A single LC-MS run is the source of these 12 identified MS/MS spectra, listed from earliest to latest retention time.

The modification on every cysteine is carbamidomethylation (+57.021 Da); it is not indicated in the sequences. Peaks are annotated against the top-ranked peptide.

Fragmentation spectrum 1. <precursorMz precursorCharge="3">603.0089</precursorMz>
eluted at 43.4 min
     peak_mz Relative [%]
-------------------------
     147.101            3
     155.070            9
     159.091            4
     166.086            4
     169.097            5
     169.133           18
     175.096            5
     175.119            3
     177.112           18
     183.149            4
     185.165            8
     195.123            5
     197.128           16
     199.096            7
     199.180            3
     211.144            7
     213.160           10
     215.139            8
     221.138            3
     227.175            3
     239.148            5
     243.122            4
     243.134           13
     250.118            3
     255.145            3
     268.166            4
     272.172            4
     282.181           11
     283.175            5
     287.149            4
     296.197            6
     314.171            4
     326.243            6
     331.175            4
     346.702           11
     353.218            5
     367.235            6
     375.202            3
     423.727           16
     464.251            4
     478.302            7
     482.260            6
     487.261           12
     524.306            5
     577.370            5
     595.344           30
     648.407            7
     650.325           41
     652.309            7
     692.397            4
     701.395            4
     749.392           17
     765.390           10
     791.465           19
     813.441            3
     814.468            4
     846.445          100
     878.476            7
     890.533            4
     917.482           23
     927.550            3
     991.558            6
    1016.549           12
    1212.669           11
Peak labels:
169.097: internal AP
169.133: internal PV-CO
175.119: y1
183.149: internal PL-CO
197.128: internal PV
211.144: internal PL
215.139: a2
243.134: b2
255.145: y2-NH3
268.166: internal APV
272.172: y2
282.181: internal APL
296.197: internal PVV
314.171: b3
353.218: internal APLA
367.235: internal APVV
375.202: y6^2+
423.727: y7^2+
478.302: internal PLAPV
487.261: y4
524.306: b5
577.370: internal PLAPVV
595.344: b6
650.325: y5
692.397: b7
749.392: y6
791.465: b8
846.445: y7
890.533: b9
917.482: y8
1016.549: y9
1212.669: y11
Ranking:
1) IEAPLAPVVAPVYSQPR, probability 99%

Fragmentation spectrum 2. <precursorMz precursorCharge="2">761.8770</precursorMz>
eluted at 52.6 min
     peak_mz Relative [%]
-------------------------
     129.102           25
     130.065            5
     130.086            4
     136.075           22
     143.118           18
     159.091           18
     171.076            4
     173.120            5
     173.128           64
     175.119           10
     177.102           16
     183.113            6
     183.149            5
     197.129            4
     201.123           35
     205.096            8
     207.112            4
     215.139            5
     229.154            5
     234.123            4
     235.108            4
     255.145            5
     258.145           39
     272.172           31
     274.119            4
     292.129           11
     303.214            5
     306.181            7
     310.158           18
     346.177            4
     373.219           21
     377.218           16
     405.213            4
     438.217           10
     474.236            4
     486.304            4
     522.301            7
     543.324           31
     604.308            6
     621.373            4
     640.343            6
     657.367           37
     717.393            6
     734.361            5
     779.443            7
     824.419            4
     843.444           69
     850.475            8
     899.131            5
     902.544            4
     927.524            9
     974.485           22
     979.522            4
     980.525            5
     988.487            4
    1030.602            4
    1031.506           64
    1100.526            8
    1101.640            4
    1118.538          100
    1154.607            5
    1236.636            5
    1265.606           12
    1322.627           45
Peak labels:
159.091: W immonium
173.128: a2
175.119: y1
177.102: internal GF-CO
183.113: b2-H2O
197.129: internal LT-H2O
201.123: b2
205.096: internal GF
207.112: internal FS-CO
215.139: internal LT
235.108: internal FS
255.145: y2-NH3
258.145: b3
272.172: y2
274.119: internal GFS-H2O
292.129: internal GFS
373.219: y3
377.218: a4
405.213: b4
474.236: b5-H2O
486.304: y4
543.324: y5
640.343: y6-NH3
657.367: y6
843.444: y7
974.485: y8
1031.506: y9
1100.526: y10-H2O
1118.538: y10
1265.606: y11
1322.627: y12
Ranking:
1) SLGFSGMWNGLTPR, probability 99%

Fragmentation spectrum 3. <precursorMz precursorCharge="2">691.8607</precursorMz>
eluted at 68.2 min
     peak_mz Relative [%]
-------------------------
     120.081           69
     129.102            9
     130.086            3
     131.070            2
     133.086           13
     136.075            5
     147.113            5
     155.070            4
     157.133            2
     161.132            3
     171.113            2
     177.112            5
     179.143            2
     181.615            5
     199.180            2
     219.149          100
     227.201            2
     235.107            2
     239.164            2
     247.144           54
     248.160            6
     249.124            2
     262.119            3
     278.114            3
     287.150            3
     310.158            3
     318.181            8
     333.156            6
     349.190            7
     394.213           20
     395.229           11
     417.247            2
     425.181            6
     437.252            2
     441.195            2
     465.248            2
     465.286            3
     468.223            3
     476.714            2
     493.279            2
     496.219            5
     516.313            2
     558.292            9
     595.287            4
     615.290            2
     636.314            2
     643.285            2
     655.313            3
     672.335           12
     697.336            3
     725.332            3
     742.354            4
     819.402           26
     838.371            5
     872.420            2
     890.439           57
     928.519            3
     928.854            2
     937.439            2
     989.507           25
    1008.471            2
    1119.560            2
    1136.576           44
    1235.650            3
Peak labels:
120.081: F immonium
129.102: y1-H2O
130.086: y1-NH3
136.075: Y immonium
147.113: y1
171.113: internal VA
219.149: a2
247.144: b2
248.160: y2
249.124: internal FT
262.119: internal FN
278.114: internal NY
318.181: internal FVA
333.156: internal AFN
394.213: b3
395.229: y3
417.247: internal VFVA
425.181: internal FNY
465.248: internal FVAF
465.286: a4
493.279: b4
496.219: internal AFNY
558.292: y4
655.313: y5-NH3
672.335: y5
819.402: y6
890.439: y7
989.507: y8
1136.576: y9
1235.650: y10
Ranking:
1) FVFVAFNYFTK, probability 99%

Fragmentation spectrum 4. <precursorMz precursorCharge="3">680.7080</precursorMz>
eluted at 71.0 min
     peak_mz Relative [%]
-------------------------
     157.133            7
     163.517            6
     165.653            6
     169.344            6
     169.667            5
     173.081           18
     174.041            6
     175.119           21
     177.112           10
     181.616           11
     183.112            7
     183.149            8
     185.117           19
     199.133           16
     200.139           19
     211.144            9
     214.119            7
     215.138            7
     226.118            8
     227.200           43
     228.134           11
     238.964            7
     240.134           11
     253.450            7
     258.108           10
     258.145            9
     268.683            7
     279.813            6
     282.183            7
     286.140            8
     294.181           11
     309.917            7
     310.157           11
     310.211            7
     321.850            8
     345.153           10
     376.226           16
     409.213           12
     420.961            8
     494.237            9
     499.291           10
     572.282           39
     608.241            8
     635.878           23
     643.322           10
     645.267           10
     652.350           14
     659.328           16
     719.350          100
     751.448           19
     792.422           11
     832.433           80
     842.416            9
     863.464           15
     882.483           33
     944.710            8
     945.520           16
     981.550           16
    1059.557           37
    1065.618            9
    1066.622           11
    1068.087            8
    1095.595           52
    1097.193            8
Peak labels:
175.119: y1
200.139: internal VQ-CO
211.144: b4-NH3^2+
214.119: internal VN
228.134: internal VQ
310.211: internal PLV
376.226: b7^2+
572.282: y4
719.350: y5
751.448: b7
832.433: y6
882.483: b8
945.520: y7
981.550: b9
1059.557: y8
1095.595: b10
Ranking:
1) KPLVQNAMVNILFYYAR, probability 99%

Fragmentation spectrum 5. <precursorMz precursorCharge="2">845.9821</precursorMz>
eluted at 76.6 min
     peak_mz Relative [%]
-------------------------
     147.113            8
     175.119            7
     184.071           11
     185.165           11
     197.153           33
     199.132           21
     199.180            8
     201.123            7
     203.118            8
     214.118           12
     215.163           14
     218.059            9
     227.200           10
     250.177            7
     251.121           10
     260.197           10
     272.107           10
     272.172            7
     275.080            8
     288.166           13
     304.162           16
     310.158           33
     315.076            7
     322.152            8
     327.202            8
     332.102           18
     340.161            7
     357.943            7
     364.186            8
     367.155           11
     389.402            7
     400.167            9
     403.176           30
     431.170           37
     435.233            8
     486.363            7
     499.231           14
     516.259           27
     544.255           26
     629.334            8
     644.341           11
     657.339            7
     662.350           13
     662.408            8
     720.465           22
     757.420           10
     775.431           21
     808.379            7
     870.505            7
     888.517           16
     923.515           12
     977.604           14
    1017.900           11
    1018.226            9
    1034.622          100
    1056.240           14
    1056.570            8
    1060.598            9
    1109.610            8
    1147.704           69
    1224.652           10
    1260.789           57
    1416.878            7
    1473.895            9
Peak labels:
147.113: y1
214.118: internal GGV
218.059: b2
260.197: y2
275.080: b3
327.202: internal GGVI
332.102: b4
403.176: a5
431.170: b5
486.363: y4
516.259: a6
544.255: b6
657.339: b7
720.465: y6
977.604: y9
1034.622: y10
1147.704: y11
1260.789: y12
1416.878: y14
1473.895: y15
Ranking:
1) GCGGVIIGSAVSFLILK, probability 99%

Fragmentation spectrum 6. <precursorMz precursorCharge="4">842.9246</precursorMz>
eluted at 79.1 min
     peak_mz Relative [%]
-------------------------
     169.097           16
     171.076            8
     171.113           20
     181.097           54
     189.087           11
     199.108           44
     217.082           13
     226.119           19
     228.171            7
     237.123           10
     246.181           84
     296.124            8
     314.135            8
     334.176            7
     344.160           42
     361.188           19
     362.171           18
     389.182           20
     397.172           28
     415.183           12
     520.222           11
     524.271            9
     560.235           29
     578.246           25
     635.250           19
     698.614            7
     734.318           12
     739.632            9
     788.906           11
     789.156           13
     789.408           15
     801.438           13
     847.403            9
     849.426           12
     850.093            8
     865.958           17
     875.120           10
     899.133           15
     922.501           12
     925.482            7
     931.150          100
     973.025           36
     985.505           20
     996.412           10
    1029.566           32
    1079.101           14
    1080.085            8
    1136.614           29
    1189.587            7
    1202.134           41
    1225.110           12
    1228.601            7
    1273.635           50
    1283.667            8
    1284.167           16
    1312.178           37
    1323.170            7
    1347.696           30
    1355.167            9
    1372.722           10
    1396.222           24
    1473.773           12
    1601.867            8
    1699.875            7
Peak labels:
169.097: internal PA
171.113: internal PT-CO
181.097: internal PT-H2O
189.087: a2
199.108: internal PT
217.082: b2
226.119: internal PAG
228.171: y2-H2O
246.181: y2
296.124: b3-H2O
314.135: b3
344.160: internal PTY-H2O
362.171: internal PTY
389.182: internal YPAG
397.172: b4-H2O
415.183: b4
520.222: internal PAGYM
524.271: y4
560.235: b5-H2O
578.246: b5
635.250: internal PAGYMD
788.906: y27^4+
789.156: y27^4+ isotope
789.408: y27^4+ 2nd isotope
801.438: y13^2+
865.958: y14^2+
875.120: y22^3+
922.501: y15^2+
931.150: y24^3+
973.025: y16^2+
985.505: y25^3+
1029.566: y17^2+
1079.101: y18^2+
1136.614: y19^2+
1202.134: y20^2+
1283.667: y21^2+
1284.167: y21^2+ isotope
1312.178: y22^2+
1347.696: y23^2+
1372.722: y11
1396.222: y24^2+
1473.773: y12
1601.867: y13
Ranking:
1) TDPTYPAGYMDVITLEKTGEFFRLVYDVK, probability 99%

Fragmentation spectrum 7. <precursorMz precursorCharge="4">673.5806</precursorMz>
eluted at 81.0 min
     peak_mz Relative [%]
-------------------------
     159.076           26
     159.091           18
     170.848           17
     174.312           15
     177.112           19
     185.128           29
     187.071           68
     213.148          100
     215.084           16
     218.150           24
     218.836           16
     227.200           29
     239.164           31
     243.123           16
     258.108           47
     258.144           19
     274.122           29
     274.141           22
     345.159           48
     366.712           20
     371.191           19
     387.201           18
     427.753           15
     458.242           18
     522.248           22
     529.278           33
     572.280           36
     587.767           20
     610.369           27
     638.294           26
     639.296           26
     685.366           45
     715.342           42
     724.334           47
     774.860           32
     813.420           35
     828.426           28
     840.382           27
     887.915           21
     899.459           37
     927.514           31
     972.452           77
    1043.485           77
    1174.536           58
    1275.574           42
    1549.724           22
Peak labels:
159.076: a2
185.128: internal AI
187.071: b2
218.150: y2
258.108: b3
274.122: internal IC
274.141: internal TTA
345.159: internal AIC
371.191: b4
458.242: internal AICL
522.248: y10^2+
587.767: y11^2+
610.369: y6
638.294: y12^2+
715.342: b7
724.334: y14^2+
774.860: y15^2+
828.426: b8
840.382: y16^2+
887.915: y17-H2O^2+
899.459: b9
972.452: y9
1043.485: y10
1174.536: y11
1275.574: y12
Ranking:
1) GEAICLAIALMTTATMASCDHGVVAK, probability 99%

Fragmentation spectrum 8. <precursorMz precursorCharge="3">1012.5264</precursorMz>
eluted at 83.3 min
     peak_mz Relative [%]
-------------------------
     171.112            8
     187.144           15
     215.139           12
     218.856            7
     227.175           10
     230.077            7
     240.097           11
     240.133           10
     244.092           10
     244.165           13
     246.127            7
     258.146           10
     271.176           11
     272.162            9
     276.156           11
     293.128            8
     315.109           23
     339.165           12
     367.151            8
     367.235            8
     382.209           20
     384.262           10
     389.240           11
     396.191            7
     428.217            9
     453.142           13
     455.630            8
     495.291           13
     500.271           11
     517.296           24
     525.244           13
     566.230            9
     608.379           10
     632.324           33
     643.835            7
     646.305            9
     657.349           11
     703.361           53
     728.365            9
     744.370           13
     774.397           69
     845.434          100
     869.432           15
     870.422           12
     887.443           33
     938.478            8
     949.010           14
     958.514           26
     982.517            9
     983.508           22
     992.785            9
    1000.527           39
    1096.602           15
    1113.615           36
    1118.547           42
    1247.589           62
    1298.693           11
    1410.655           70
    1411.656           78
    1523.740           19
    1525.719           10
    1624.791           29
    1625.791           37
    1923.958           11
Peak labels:
171.112: internal IG
187.144: internal IT-CO
215.139: internal IT
227.175: internal LL
240.133: b2-NH3
244.092: internal DQ
258.146: y2-H2O
272.162: internal GIT
276.156: y2
389.240: y3
453.142: internal YEC
500.271: y4-NH3
517.296: y4
566.230: internal LYEC
632.324: y5
703.361: y6
774.397: y7
845.434: y8
869.432: y15^2+
870.422: b8-NH3
887.443: b8
958.514: y9
982.517: b9-H2O
983.508: b9-NH3
1000.527: b9
1113.615: b10
1118.547: y10
1247.589: y11
1298.693: b13
1410.655: y12
1411.656: y12 isotope
1523.740: y13
1624.791: y14
1625.791: y14 isotope
Ranking:
1) QKSSDEVLLIGAGITLYECLAAADQLEK, probability 99%

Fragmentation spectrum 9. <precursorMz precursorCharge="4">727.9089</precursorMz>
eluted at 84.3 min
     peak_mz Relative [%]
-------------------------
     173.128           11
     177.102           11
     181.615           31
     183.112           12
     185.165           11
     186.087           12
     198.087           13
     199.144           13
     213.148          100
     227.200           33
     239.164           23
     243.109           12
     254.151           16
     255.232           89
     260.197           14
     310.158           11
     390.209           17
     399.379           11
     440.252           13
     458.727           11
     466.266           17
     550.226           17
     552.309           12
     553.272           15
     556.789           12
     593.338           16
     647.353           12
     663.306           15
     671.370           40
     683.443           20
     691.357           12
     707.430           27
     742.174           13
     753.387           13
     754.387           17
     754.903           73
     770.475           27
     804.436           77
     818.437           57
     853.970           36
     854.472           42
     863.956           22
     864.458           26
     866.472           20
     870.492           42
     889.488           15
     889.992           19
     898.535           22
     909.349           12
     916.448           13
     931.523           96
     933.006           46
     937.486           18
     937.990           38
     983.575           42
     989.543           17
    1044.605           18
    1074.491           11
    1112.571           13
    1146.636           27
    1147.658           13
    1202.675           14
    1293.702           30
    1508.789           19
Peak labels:
199.144: internal VV
260.197: y2
440.252: b4-H2O
466.266: b8^2+
647.353: y10^2+
671.370: b6
707.430: y6
754.903: y13^2+
804.436: y14^2+
818.437: b7
853.970: y15^2+
854.472: y15^2+ isotope
870.492: y7
889.488: y16^2+
889.992: y16^2+ isotope
931.523: b8
933.006: y17^2+
983.575: y8
989.543: y18^2+
1044.605: b9
1146.636: y9
1202.675: b11
1293.702: y10
1508.789: y13
Ranking:
1) KDLTNVFLISAVVGSAFYIYGRPHLK, probability 99%

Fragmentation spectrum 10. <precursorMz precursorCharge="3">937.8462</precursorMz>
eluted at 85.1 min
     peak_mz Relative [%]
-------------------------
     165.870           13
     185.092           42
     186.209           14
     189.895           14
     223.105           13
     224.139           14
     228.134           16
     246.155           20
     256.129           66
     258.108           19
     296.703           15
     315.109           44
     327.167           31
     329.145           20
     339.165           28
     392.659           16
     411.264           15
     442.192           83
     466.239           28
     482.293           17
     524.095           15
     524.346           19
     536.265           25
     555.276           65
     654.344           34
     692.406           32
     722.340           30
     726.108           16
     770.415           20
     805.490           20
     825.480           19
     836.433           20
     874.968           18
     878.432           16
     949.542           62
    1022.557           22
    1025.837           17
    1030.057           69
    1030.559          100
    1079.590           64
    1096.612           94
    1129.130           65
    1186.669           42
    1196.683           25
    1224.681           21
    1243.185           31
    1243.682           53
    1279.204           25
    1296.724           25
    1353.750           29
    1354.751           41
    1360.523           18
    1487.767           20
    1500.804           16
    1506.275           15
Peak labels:
185.092: b2
228.134: a3
256.129: b3
258.108: internal AAD
327.167: b4
329.145: internal AAAD
442.192: b5
536.265: y6
555.276: b6
654.344: b7
722.340: y7
1030.057: y20^2+
1030.559: y20^2+ isotope
1079.590: y21^2+
1129.130: y22^2+
1243.185: y24^2+
1243.682: y24^2+ isotope
Ranking:
1) [Acetyl]-AAAADLVVPTLAIRSSVAVELWSSAGSK, probability 90%

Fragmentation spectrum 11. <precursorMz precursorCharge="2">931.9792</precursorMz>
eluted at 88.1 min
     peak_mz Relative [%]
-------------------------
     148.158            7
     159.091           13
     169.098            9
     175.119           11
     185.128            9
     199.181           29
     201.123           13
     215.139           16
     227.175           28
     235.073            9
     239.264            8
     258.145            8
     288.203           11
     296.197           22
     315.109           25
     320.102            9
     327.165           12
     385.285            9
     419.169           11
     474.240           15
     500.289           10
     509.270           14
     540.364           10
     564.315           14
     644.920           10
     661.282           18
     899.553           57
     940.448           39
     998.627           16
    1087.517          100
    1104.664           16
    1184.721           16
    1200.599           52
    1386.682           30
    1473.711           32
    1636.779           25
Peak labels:
159.091: W immonium
175.119: y1
199.181: a2
227.175: b2
288.203: y2
564.315: y4
940.448: y7
1087.517: y8
1200.599: y9
1386.682: y10
1473.711: y11
1636.779: y12
Ranking:
1) LLYSWIFFNDFELR, probability 99%

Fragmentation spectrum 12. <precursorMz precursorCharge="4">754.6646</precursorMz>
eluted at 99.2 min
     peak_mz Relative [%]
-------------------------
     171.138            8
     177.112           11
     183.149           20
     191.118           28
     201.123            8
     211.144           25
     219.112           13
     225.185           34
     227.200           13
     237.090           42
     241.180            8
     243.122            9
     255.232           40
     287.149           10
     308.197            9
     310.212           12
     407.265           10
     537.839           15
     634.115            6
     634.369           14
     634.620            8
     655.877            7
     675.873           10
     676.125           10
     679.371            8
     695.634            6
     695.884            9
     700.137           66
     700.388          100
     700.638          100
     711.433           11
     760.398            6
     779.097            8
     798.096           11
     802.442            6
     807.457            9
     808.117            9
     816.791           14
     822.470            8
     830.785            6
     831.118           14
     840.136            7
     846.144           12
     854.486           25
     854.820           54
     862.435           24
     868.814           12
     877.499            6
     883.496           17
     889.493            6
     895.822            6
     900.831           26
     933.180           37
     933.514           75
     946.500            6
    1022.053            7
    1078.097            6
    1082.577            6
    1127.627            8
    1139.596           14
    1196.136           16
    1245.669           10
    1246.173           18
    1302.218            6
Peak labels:
191.118: a2
219.112: b2
237.090: y2
537.839: y9^2+
675.873: y23^4+
676.125: y23^4+ isotope
700.137: y24^4+
700.388: y24^4+ isotope
700.638: y24^4+ 2nd isotope
830.785: y21^3+
831.118: y21^3+ isotope
889.493: b23^3+
900.831: y23^3+
933.180: y24^3+
933.514: y24^3+ isotope
1082.577: b10
1139.596: y19^2+
1196.136: y20^2+
1245.669: y21^2+
1246.173: y21^2+ isotope
1302.218: y22^2+
Ranking:
1) FAPPLVINETQMRESIDIIRKTILSM, probability 90%

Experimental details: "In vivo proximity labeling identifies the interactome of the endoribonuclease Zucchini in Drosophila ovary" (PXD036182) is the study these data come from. The biological material was derived from Drosophila melanogaster. The sample: material: ovary; extract: streptavidin-enriched biotinylated peptides. Digested with trypsin. Mass spectrometer: Orbitrap Eclipse. Fragmentation method: HCD.